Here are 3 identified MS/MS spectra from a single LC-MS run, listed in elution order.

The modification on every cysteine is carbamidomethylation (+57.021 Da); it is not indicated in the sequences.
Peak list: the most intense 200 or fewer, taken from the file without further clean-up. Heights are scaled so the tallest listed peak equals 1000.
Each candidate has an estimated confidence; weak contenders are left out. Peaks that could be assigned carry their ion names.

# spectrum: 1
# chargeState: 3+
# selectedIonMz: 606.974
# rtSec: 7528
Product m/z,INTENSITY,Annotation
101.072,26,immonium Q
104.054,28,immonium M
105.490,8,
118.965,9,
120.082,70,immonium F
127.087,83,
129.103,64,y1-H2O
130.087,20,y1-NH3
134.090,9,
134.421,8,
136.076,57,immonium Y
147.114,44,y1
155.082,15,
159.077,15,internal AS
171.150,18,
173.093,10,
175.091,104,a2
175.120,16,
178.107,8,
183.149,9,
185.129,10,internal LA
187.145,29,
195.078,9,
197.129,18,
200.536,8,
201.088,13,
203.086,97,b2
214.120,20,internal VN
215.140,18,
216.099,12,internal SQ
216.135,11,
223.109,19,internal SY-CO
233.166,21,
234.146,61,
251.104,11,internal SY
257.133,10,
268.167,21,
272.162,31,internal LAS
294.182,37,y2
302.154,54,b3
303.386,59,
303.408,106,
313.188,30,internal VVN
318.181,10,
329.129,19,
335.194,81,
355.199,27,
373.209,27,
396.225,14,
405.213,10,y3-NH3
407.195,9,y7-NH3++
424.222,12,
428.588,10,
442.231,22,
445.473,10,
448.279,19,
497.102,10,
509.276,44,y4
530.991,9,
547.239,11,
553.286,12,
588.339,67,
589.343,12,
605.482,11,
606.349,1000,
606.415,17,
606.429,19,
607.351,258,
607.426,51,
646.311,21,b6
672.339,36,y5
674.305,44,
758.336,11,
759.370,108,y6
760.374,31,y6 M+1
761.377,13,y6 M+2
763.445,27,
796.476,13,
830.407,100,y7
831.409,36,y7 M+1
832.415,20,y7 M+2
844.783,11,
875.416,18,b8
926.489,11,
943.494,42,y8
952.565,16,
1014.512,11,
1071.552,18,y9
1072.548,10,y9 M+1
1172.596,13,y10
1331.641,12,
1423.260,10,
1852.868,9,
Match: AMVVNMTQLASYSQFK isolated at M+1
Posterior probability: 0.99

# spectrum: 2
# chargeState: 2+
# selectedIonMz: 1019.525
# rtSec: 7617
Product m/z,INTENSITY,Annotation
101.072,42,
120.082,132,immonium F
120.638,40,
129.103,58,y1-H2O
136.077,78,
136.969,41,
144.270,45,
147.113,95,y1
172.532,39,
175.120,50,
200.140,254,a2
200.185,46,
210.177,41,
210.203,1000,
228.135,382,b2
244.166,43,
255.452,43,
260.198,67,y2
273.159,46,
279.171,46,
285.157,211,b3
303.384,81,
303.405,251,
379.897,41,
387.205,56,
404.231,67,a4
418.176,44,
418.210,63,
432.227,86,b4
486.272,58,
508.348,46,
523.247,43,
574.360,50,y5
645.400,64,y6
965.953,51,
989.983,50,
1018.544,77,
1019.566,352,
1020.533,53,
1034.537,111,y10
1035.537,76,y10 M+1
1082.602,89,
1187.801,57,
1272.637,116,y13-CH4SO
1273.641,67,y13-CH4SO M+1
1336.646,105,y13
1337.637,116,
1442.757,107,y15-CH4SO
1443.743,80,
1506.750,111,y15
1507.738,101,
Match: NIGFVGLGNMGANM(ox)ASNLIK isolated at M+1
Posterior probability: 0.90
Close rivals: NIGFVGLGNM(ox)GANMASNLIK isolated at M+1 0.05
These differ only in where the modification sits.

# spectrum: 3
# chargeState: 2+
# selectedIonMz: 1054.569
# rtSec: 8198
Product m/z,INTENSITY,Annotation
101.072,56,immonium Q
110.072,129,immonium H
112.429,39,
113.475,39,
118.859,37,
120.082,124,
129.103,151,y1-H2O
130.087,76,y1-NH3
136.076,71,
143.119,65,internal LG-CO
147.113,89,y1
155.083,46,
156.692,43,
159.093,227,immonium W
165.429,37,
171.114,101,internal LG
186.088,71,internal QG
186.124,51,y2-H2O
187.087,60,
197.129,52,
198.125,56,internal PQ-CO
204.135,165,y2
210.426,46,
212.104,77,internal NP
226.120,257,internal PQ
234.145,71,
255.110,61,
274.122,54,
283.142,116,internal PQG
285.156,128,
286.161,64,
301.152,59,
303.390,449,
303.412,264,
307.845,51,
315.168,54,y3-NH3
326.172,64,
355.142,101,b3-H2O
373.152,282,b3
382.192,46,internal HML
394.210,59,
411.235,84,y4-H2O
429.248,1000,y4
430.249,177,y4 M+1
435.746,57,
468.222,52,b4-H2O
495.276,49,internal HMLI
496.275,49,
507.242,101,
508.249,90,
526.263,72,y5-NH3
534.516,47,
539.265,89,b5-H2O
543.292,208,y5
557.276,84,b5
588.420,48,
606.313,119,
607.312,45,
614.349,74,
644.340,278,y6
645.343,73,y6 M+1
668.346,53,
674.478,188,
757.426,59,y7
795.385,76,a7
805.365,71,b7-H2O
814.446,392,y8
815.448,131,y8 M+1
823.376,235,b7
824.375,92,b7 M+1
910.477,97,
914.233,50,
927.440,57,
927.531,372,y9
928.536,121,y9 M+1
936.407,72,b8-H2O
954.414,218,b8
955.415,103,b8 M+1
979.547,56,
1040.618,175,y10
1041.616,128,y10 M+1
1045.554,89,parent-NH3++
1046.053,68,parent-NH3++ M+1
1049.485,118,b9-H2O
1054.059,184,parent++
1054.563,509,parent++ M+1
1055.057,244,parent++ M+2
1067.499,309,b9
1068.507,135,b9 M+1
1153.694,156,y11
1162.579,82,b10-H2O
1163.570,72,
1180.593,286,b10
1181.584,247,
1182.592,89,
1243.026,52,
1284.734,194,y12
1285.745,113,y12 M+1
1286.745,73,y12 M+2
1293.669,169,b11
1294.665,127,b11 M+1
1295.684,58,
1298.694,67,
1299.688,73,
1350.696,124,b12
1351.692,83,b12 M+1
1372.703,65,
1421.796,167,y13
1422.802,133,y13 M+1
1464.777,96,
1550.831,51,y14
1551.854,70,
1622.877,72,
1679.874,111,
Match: EGWLAEHMLILGITNPQGK isolated at M+1
Posterior probability: 0.90

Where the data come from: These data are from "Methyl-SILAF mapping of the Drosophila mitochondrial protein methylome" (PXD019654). Organism of origin: Drosophila melanogaster. Digest: trypsin. Which fragmentation method? HCD.